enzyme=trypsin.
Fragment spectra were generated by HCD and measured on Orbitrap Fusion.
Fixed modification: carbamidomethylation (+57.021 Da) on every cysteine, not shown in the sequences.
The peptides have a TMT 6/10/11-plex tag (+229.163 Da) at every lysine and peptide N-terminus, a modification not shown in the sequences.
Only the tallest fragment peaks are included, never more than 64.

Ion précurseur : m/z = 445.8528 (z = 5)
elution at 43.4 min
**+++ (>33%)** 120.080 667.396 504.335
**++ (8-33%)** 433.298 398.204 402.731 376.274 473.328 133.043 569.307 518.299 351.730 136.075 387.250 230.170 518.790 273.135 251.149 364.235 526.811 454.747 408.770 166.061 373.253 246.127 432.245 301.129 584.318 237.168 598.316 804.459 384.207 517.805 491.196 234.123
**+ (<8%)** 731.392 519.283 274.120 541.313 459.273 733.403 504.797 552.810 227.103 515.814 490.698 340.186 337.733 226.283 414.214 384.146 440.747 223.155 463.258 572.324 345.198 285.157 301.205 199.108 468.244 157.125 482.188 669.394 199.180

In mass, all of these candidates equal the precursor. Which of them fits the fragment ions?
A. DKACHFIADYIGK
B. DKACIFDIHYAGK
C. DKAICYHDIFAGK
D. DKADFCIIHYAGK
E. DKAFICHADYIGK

Best fit: D
Matched b and y ions stand at 7 for A, 11 for B, 8 for C, 13 for D and 7 for E.

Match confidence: 0.99
Peak identities: y1+ = 376.27 | y2+ = 433.30 | y3+ = 504.34 | y4+ = 667.40 | y5+ = 804.46 | y5++ = 402.73 | y6++ = 459.27 | y7++ = 515.81 | b1+ = 345.20 | b2++ = 351.73 | b3++ = 387.25 | b5++ = 518.30 | b6++ = 598.32 | internal-IH-CO = 223.16 | internal-CI-CO = 246.13 | internal-IH = 251.15 | internal-HY-CO = 273.14 | internal-CI = 274.12 | internal-HY = 301.13 | internal-IIH = 364.24 | internal-IHY = 414.21 | Imm-F = 120.08 | Imm-C(cam) = 133.04 | Imm-Y = 136.08 | whole tag = 230.17